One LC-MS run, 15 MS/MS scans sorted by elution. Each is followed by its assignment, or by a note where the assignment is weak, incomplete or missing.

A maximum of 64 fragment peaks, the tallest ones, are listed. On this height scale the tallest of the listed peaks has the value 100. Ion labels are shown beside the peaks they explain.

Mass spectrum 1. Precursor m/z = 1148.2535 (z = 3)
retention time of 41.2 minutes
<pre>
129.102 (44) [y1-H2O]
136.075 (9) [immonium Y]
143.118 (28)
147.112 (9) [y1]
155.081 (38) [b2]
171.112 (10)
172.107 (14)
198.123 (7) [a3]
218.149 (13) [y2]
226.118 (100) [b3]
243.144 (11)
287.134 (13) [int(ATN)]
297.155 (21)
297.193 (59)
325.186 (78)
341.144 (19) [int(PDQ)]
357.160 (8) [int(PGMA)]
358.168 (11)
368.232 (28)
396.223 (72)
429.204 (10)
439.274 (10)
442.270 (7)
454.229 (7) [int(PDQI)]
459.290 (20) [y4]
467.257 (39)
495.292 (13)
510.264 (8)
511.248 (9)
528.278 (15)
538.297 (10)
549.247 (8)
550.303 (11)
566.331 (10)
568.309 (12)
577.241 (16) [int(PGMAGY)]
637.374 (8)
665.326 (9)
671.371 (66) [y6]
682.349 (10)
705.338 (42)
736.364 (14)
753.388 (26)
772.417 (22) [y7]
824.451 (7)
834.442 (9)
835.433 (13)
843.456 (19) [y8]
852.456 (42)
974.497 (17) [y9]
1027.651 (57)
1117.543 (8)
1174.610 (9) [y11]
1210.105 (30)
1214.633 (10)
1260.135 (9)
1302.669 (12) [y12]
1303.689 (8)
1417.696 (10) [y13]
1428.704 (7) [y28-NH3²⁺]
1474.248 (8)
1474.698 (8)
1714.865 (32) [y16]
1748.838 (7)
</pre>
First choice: PGATAATNLVPGMAGYKAGPTVDQSLMATPDQIAK
Assignment confidence: 85%
Not ruled out: something unlisted 15%
PTMs: none; Molecular formula: C149H244N40O49S2; Monoisotopic mass: 3441.7272 Da; Bond coverage: 13 of 34; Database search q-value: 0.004; Peptide ends: one end was not made by the enzyme; Residues the ladder does not order: P1-G2, T4-G19, P20-V22, S25-L26, P30-D31, Q32-I33

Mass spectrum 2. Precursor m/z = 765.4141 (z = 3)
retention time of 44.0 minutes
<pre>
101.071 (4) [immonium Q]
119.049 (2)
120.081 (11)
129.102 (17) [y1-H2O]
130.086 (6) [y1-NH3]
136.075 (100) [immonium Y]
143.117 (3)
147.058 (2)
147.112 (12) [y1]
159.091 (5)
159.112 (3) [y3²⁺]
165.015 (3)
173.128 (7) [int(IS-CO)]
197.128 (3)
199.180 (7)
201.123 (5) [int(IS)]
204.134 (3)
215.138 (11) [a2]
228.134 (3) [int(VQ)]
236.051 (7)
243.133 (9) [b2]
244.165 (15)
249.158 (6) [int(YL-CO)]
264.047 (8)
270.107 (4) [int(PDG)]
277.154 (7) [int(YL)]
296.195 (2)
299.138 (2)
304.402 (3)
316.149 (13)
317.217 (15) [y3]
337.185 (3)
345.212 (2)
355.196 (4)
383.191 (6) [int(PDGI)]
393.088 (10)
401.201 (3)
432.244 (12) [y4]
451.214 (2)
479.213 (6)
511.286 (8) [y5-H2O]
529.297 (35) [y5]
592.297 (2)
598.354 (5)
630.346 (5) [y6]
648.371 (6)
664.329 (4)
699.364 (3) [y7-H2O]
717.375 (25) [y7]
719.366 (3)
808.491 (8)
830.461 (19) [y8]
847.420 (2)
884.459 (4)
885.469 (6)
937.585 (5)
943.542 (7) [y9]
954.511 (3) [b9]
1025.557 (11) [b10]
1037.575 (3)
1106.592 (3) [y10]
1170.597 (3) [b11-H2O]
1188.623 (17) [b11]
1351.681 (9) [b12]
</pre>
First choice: ELVQGLKGD[Methyl]AYYLISTPDGIK
Assignment confidence: 60%
Not ruled out: ELVQGLK[Methyl]GDAYYLISTPDGIK 25%; something unlisted 15%

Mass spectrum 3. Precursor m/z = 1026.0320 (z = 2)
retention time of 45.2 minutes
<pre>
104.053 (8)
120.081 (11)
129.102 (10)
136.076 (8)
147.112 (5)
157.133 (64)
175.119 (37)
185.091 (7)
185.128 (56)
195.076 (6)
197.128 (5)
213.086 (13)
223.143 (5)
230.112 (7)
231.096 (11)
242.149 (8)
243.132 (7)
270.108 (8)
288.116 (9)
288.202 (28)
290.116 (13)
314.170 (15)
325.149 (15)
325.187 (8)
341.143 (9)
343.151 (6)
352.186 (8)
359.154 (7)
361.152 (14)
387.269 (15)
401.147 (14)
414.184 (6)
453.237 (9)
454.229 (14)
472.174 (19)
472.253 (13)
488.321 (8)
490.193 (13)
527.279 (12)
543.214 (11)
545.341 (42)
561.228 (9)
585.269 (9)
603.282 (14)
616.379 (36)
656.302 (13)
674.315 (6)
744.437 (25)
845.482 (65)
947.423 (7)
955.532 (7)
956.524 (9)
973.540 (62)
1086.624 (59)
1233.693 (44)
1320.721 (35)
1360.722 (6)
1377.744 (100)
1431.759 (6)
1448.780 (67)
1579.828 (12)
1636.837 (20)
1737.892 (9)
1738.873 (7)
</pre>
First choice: not identified

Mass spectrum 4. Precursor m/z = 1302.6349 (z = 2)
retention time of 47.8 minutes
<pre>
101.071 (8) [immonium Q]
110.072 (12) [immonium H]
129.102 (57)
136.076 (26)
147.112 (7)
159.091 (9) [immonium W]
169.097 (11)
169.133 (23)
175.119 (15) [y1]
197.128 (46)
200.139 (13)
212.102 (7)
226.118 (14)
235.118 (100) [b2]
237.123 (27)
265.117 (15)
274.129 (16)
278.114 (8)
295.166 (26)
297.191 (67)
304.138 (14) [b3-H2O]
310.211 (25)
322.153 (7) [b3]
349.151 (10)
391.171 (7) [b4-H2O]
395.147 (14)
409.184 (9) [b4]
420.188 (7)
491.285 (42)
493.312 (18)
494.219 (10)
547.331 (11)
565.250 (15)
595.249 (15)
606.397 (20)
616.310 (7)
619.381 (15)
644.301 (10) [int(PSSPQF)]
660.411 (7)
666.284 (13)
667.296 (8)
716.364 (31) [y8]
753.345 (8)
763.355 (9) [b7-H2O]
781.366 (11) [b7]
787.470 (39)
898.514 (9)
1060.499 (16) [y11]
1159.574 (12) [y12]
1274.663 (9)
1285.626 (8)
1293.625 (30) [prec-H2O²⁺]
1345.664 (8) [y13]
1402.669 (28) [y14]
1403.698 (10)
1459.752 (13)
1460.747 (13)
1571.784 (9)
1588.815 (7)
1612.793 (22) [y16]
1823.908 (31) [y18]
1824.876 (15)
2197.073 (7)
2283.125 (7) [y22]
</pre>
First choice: HPSSPQFPNPIGWVTQDATAAGGP[Oxidation]R
Assignment confidence: 35%
Not ruled out: something unlisted 65%

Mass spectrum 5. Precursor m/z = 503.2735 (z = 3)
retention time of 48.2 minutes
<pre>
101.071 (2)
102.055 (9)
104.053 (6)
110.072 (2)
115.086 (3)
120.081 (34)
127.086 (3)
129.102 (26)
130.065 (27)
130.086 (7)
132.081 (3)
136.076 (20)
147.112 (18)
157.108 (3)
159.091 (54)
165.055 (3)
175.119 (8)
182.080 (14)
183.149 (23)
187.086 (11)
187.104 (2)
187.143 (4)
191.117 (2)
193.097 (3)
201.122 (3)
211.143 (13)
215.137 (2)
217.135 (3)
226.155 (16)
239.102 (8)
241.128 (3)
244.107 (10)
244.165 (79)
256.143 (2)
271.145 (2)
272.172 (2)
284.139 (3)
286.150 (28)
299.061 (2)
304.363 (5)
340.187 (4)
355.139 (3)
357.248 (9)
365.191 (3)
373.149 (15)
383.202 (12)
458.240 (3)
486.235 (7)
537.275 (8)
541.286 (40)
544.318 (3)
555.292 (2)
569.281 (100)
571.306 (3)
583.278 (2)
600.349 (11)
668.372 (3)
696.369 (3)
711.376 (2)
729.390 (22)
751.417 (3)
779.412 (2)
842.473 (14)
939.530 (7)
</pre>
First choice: no confident match

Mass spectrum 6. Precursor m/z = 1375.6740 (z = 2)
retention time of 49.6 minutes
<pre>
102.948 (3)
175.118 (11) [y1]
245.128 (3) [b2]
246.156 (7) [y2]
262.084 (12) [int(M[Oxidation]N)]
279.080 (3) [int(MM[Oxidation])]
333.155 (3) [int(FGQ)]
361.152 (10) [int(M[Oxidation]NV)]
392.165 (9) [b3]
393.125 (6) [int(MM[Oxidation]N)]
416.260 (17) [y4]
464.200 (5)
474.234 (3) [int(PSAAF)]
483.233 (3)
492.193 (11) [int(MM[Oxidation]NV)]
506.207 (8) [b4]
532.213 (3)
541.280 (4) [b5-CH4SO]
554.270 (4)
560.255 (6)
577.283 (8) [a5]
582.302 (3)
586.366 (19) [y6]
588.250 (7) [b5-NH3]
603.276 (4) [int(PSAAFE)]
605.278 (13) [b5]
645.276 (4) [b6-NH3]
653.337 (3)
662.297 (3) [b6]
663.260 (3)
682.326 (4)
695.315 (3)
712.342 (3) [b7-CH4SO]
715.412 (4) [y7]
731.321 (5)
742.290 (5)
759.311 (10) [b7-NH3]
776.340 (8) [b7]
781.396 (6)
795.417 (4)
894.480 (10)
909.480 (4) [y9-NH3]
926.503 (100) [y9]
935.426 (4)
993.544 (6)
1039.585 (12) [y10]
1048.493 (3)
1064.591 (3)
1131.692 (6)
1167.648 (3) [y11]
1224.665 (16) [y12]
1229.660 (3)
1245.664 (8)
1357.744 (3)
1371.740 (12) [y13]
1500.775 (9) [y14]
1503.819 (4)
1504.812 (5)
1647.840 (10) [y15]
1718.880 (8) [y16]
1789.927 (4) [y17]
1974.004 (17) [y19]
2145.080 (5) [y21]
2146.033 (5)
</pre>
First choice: IMM[Oxidation]NVGNPSAAFEFGQIPNEGIGLAR isolated at M+1
Assignment confidence: 80%
Not ruled out: IM[Oxidation]MNVGNPSAAFEFGQIPNEGIGLAR isolated at M+1 15%

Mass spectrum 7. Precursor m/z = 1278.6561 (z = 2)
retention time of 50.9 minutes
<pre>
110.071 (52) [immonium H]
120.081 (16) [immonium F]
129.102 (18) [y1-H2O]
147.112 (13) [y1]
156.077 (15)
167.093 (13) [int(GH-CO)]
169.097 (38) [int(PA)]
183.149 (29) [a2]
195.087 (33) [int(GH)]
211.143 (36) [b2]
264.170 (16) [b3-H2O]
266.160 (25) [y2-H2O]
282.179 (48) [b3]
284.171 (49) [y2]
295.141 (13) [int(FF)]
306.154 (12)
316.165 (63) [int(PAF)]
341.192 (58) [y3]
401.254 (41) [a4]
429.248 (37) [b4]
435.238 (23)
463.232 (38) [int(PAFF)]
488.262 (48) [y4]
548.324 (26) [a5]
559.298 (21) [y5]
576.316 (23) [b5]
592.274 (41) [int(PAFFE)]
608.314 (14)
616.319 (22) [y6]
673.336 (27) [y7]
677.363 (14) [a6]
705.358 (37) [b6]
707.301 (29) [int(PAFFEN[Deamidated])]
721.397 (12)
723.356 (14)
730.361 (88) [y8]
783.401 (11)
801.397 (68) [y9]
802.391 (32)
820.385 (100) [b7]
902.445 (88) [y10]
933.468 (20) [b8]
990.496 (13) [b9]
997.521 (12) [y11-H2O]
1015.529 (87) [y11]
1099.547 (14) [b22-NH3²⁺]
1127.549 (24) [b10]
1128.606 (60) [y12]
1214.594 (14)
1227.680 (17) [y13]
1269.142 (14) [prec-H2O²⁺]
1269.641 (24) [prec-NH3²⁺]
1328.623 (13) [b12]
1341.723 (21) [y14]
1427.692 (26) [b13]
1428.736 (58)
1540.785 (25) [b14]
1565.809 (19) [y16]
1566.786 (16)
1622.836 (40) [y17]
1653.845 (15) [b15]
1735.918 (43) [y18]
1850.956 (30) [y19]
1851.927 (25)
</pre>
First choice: LPAFFEN[Deamidated]LGHSNVILTAGGGAFGHK isolated at M+1
Assignment confidence: 90%
PTMs: deamidation on N7; Molecular formula: C118H175N31O33; Monoisotopic mass: 2554.2969 Da; Bond coverage: 23 of 24; Residues the ladder does not order: L1-P2

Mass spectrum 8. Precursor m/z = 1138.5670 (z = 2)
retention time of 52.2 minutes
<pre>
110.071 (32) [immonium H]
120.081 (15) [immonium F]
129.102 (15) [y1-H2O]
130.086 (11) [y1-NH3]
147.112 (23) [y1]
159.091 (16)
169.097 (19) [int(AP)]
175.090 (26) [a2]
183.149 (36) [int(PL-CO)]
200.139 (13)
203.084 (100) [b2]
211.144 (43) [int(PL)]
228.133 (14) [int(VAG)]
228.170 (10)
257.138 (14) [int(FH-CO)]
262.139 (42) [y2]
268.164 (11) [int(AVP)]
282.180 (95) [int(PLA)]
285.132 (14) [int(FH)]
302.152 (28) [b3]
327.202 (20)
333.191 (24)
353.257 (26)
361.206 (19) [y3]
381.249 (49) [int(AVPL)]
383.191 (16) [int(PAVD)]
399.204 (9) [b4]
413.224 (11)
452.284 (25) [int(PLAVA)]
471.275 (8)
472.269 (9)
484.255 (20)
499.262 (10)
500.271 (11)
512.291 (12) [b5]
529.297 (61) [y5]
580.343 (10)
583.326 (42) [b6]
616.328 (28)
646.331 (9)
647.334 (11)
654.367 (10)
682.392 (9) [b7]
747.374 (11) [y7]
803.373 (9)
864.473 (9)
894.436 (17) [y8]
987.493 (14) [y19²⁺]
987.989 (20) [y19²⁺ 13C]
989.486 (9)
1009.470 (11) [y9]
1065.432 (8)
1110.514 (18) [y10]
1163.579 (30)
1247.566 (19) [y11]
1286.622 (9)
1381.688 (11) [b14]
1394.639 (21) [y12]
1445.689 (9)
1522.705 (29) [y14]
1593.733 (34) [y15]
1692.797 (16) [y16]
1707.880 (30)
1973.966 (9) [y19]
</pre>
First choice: MAVPLAVAGAFHTDFM[Oxidation]APAVDK isolated at M+1
Assignment confidence: 98%
PTMs: oxidation on M16; Molecular formula: C103H159N25O29S2; Monoisotopic mass: 2274.1177 Da; Bond coverage: 17 of 21; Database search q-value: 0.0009; Residues the ladder does not order: M1-A2, G9-A10, M16-A17, P18-A19

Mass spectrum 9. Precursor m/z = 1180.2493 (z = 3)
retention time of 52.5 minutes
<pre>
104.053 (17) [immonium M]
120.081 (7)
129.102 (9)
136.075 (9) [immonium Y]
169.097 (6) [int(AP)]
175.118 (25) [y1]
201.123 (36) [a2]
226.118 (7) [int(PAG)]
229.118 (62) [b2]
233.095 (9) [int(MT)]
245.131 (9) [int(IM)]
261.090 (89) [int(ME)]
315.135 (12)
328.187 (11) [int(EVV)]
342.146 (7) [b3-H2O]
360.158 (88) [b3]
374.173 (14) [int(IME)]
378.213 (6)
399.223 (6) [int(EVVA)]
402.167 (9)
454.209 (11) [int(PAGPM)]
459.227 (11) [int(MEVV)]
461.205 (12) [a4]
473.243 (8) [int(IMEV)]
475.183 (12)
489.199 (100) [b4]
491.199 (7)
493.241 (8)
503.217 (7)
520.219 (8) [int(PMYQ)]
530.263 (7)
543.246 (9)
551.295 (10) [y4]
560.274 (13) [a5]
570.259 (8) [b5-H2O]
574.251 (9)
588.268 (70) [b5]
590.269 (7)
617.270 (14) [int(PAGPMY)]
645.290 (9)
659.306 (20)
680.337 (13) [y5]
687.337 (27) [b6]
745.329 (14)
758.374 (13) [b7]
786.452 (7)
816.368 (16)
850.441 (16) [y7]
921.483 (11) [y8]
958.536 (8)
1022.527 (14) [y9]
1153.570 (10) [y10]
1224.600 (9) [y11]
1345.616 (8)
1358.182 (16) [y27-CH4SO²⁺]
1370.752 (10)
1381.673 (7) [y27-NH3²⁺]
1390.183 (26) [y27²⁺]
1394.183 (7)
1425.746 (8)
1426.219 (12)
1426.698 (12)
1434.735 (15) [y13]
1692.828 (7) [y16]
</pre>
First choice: DIMEVVAPAGPMYQAGTLSGNPLAMTAGIETM[Oxidation]KR isolated at M+2
Assignment confidence: 90%
PTMs: oxidation on M32; Molecular formula: C151H250N40O49S4; Monoisotopic mass: 3535.7183 Da; Bond coverage: 16 of 33; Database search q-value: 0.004; Residues the ladder does not order: D1-I2, P8-L18, S19-N21, P22-L23, G28-I29, T31-K33

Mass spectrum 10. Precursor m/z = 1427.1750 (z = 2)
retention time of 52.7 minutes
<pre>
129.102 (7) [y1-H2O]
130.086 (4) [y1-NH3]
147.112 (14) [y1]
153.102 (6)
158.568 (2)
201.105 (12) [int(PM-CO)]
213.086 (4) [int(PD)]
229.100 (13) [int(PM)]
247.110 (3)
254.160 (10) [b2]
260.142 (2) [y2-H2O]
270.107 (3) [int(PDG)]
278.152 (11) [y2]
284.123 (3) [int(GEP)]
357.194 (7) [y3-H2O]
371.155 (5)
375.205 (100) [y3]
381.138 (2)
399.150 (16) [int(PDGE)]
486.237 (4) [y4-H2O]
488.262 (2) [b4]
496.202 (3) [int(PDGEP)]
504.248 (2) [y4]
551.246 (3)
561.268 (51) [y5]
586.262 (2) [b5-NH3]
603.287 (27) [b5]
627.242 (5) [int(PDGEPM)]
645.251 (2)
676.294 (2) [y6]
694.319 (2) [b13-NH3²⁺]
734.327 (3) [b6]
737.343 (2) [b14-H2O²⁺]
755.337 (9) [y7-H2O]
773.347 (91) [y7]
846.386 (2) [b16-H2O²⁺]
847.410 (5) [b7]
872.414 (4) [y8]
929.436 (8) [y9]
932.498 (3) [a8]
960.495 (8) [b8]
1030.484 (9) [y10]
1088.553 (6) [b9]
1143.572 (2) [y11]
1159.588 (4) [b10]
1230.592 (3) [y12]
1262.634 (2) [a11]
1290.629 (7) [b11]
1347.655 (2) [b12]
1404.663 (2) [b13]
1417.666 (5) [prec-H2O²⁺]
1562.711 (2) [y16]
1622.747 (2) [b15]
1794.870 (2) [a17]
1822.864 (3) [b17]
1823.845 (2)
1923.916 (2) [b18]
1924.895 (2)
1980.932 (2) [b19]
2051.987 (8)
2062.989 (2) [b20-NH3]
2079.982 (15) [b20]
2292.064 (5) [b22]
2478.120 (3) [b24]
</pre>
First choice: RPAYDMLIQAMGGSMSITGVPDGEPMK isolated at M+1
Assignment confidence: 99%
PTMs: none; Molecular formula: C121H198N32O39S4; Monoisotopic mass: 2851.3377 Da; Bond coverage: 23 of 26; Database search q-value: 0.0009; Residues the ladder does not order: R1-P2, A3-Y4, S14-M15

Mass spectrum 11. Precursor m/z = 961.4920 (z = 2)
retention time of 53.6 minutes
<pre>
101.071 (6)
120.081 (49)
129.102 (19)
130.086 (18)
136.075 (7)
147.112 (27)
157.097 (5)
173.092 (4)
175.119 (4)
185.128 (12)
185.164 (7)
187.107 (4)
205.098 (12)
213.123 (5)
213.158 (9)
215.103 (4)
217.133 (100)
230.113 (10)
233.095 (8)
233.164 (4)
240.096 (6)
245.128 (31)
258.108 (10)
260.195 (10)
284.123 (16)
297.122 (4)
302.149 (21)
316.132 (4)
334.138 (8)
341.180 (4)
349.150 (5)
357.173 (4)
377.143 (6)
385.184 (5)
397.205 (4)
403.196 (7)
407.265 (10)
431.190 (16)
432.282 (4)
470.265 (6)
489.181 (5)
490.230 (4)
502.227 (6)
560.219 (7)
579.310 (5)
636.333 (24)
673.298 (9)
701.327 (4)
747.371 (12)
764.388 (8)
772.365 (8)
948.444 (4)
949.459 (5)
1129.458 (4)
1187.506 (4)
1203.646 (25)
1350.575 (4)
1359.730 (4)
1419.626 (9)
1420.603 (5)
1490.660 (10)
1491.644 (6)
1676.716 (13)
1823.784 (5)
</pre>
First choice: none found

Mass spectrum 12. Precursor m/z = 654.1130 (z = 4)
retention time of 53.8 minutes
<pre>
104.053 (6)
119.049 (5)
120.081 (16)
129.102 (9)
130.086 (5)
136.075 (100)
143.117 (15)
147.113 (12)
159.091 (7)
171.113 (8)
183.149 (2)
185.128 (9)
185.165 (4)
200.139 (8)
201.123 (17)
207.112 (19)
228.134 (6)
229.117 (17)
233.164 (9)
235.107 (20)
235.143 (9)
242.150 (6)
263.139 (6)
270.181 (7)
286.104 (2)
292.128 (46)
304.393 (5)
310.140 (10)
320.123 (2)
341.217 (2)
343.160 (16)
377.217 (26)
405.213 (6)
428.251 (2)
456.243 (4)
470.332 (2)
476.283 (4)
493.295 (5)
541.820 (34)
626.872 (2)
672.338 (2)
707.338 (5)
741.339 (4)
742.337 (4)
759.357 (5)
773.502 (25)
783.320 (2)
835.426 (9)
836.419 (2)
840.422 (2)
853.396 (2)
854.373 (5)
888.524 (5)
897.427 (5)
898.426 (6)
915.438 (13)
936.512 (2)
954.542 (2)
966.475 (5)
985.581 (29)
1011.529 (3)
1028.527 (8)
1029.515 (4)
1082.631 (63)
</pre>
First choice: no reliable match

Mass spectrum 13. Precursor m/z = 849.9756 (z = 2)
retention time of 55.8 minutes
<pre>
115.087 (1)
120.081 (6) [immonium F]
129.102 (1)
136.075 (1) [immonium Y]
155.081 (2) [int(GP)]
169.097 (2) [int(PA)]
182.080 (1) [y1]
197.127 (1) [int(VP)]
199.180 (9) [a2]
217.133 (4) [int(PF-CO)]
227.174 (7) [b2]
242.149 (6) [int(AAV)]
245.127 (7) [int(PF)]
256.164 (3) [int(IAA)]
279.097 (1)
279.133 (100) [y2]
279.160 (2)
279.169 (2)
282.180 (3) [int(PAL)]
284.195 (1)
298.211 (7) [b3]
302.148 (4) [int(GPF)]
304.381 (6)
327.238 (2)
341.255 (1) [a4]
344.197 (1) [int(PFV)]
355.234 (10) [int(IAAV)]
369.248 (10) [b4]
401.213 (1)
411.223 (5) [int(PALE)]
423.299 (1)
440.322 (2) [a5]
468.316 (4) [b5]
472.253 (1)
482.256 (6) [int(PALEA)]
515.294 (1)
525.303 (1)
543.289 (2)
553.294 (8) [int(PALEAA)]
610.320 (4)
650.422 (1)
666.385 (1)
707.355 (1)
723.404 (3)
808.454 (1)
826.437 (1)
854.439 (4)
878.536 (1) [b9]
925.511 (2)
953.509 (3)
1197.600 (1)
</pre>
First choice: LIAAVPALEAAGPFVPY
Assignment confidence: 80%
Not ruled out: something unlisted 20%

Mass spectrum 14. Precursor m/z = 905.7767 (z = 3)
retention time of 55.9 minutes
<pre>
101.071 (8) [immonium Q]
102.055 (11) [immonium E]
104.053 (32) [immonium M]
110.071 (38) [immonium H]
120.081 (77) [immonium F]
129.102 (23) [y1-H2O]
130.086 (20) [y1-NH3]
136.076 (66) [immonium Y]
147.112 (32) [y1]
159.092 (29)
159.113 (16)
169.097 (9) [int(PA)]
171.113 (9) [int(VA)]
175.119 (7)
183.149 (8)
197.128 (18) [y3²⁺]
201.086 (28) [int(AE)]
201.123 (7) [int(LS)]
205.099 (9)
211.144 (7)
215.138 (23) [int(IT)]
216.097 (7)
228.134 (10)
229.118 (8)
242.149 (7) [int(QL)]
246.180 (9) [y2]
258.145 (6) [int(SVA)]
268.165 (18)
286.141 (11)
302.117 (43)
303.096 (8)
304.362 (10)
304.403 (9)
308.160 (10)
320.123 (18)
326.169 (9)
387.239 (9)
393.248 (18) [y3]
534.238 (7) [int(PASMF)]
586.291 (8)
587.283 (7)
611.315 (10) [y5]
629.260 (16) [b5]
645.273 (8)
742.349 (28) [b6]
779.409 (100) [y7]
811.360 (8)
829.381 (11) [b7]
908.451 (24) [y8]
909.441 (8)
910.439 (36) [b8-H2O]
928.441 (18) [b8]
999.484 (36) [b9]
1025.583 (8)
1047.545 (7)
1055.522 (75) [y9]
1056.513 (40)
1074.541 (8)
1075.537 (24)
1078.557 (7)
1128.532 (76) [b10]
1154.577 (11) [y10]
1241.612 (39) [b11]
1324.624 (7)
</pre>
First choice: AYHEQLSVAEITMSVFEPASMFVK isolated at M+1
Assignment confidence: 85%
Not ruled out: AYHEQLSVAEITMSVFEPSAMFVK isolated at M+1 15%
PTMs: none; Molecular formula: C123H188N28O37S2; Monoisotopic mass: 2713.3132 Da; Bond coverage: 15 of 23; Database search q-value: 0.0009; Residues the ladder does not order: A1-Q5, T12-S14, P18-A19, S20-M21

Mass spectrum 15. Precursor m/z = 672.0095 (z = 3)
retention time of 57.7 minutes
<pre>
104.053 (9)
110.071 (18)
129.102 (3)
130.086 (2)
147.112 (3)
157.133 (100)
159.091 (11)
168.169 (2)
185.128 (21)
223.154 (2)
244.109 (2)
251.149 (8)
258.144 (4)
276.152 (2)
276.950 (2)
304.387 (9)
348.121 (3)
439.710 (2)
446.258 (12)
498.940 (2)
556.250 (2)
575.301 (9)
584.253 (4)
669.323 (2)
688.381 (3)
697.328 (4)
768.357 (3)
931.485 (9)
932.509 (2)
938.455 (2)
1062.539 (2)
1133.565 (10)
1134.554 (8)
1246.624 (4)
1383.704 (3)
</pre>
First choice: unidentified

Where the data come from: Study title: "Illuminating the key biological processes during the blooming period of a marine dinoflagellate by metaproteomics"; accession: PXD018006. The origin of the sample is Prorocentrum donghaiense. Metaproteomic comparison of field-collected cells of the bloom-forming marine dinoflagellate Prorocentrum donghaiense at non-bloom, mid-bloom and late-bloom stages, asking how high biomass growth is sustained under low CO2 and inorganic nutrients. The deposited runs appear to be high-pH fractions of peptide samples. Proteins were digested with trypsin. Instrument and fragmentation method: Q Exactive HF, HCD.